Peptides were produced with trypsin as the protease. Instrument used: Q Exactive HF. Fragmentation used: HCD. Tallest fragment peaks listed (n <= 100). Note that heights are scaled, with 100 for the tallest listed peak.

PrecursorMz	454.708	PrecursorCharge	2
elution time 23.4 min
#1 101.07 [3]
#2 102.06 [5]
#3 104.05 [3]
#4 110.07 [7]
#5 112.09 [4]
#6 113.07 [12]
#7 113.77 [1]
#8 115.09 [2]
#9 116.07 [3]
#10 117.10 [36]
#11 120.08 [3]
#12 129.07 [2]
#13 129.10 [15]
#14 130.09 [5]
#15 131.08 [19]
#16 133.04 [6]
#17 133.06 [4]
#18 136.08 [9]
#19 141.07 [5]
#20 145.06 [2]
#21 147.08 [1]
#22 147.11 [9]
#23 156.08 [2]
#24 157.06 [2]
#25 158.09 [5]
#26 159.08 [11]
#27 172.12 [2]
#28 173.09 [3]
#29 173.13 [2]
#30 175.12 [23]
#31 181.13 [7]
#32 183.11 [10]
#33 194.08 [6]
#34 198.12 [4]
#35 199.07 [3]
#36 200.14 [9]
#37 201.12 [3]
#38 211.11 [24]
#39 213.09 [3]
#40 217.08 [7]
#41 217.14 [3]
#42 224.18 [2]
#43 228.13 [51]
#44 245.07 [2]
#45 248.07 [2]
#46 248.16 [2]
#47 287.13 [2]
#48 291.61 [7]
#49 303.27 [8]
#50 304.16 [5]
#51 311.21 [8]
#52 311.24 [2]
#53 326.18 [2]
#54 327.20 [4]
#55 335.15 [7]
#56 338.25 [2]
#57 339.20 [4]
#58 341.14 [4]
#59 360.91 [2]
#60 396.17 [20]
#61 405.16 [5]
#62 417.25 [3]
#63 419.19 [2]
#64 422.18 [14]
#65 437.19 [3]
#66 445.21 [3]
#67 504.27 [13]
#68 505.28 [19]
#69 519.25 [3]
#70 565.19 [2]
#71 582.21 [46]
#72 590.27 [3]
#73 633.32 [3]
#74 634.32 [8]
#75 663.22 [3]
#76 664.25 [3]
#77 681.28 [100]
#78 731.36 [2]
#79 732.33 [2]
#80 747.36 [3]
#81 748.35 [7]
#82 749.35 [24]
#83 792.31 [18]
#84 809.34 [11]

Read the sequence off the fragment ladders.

The neutral mass is 907.401 Da for the 2+ precursor at m/z 454.708.

y ladder (C-terminus first), start = water + proton (19.018):
y1 175.12: +156.10 = R
y2 335.15: +160.03 = C(+57.02)
y3 422.18: +87.03 = S
y4 582.21: +160.03 = C(+57.02)
y5 681.28: +99.07 = V
y6 809.34: +128.06 = Q
From the last y ion to the intact peptide (MH+): 99.07 = V

The b series goes from the N-terminus, and its starting value is a proton (1.007):
b2 228.13: +227.12 = a gap that may be A + R, or L/I + N, or Q + V (this step gives no order)
b3 327.20: +99.07 = V

Spectrum assigned to VQVC(+57.02)SC(+57.02)R (calc. 907.400 Da).

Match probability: 99%
Peak annotations:
ion	m/z
imm(Q)	101.07
imm(R-NH3)	112.09
imm(C(cam))	133.04
y_1-NH3	158.09
y_1	175.12
a_2	200.14
b_2-NH3	211.11
b_2	228.13
internal-C(+57.02)S	248.07
y_4^2+	291.61
b_3	327.20
y_2	335.15
y_5^2+	341.14
y_6-H2O^2+	396.17
y_3	422.18
y_4-NH3	565.19
y_4	582.21
y_5-NH3	664.25
y_5	681.28
y_6-NH3	792.31
y_6	809.34